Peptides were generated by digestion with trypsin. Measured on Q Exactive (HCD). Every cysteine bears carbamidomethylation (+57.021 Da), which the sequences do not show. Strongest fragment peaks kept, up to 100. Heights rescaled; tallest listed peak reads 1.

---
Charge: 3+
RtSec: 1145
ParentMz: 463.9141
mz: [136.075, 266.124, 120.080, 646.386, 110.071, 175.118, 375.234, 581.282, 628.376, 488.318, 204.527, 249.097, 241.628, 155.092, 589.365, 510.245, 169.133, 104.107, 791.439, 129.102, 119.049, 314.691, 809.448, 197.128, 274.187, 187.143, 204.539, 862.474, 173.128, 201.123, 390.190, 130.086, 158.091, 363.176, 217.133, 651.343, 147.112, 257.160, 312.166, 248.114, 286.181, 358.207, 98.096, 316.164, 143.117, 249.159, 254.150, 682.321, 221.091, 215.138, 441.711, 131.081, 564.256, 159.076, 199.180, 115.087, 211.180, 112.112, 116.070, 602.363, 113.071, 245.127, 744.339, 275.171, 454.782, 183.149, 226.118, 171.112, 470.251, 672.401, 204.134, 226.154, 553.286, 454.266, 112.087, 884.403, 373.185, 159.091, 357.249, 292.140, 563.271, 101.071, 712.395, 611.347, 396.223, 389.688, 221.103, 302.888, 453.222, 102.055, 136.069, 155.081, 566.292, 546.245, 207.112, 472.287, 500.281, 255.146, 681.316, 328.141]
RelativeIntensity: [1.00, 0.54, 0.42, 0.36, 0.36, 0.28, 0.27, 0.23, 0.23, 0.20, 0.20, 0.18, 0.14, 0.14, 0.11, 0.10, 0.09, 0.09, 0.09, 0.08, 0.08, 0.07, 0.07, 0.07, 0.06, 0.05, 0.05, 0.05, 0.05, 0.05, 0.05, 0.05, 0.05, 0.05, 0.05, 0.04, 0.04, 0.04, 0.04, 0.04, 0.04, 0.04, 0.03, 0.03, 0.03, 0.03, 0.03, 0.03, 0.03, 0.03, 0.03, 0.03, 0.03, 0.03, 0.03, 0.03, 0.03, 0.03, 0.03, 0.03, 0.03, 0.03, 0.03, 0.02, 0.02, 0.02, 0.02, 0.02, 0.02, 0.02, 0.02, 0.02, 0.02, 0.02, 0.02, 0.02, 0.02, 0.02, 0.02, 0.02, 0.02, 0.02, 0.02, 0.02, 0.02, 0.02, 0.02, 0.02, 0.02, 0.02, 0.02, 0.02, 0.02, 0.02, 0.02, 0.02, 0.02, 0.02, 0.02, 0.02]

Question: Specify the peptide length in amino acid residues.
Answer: Residues: 12.

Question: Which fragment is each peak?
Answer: 136.075 immonium Y, 266.124 b(2), 120.080 immonium F, 646.386 y(6), 110.071 immonium H, 175.118 y(1), 375.234 y(3), 581.282 b(5), 628.376 y(6)-H2O, 488.318 y(4), 249.097 b(2)-NH3, 589.365 y(5), 510.245 b(4), 791.439 y(7)-H2O, 314.691 y(6)-H2O++, 809.448 y(7), 197.128 internal TL-H2O, 274.187 y(2), 187.143 internal TL-CO, 862.474 y(8)-H2O, 173.128 internal TV-CO, 201.123 internal TV, 158.091 y(1)-NH3, 363.176 b(3), 217.133 internal PF-CO, 257.160 y(2)-NH3, 248.114 b(2)-H2O, 286.181 y(5)-H2O++, 358.207 y(3)-NH3, 316.164 internal PFA, 221.091 internal YG, 215.138 internal TL, 131.081 internal GT-CO, 564.256 b(5)-NH3, 159.076 internal GT, 245.127 internal PF, 744.339 b(6), 226.118 internal QP, 553.286 a(5), 112.087 immonium R-NH3, 884.403 b(8)-H2O, 373.185 internal QPF, 563.271 b(5)-H2O, 101.071 immonium Q, 396.223 y(7)-H2O++

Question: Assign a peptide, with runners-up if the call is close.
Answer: HQPFAYGTLTVR (99%)

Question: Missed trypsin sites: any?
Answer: Zero missed sites.

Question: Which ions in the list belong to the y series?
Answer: y1, y2, y3, y4, y5, y6 and y7.

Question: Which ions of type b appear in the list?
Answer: b2, b3, b4, b5 and b6.

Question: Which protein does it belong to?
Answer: 4'-phosphopantetheine phosphatase (Pank4, Q80YV4), residues 493 to 504.